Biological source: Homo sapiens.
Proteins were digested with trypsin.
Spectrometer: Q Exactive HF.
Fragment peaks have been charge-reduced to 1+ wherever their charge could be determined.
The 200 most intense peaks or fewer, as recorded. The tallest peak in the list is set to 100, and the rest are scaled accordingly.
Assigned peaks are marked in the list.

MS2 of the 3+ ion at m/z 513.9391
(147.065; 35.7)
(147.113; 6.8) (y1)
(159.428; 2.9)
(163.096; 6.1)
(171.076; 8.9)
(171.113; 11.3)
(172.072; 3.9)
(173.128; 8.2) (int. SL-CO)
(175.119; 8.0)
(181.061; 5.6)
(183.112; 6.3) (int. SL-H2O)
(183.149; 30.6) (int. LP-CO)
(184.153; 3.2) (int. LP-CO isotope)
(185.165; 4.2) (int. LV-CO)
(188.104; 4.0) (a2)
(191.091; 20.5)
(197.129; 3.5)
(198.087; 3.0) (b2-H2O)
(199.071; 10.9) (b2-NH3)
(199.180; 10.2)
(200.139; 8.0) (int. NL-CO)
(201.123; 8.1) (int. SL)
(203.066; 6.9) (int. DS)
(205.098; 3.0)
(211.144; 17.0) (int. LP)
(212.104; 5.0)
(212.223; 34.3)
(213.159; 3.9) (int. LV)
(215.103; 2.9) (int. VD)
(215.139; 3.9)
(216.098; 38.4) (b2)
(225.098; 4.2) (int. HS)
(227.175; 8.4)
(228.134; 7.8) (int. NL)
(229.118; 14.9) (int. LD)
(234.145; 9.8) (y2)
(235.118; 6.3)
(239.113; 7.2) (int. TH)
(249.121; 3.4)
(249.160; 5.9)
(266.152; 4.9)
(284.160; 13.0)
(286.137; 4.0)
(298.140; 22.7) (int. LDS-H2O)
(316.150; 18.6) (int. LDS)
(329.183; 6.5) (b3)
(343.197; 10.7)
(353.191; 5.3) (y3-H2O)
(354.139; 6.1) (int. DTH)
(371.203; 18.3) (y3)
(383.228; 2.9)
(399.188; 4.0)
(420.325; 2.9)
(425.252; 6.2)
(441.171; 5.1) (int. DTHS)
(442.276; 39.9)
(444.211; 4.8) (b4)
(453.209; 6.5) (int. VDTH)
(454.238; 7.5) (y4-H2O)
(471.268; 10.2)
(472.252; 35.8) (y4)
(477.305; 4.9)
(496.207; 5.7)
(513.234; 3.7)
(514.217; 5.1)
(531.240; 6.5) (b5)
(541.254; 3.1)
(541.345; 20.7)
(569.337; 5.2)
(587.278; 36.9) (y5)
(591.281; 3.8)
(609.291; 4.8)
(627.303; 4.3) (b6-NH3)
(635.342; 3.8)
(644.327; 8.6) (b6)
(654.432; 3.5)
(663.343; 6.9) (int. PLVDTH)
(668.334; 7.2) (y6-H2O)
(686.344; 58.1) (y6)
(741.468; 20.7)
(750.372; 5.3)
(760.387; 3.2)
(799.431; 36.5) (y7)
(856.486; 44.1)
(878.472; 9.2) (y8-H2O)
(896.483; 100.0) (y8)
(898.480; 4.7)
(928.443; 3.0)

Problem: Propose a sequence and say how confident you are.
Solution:
1. TNLDSLPLVDTHSK - near certain

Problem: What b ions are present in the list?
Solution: b2, b3, b4, b5 and b6.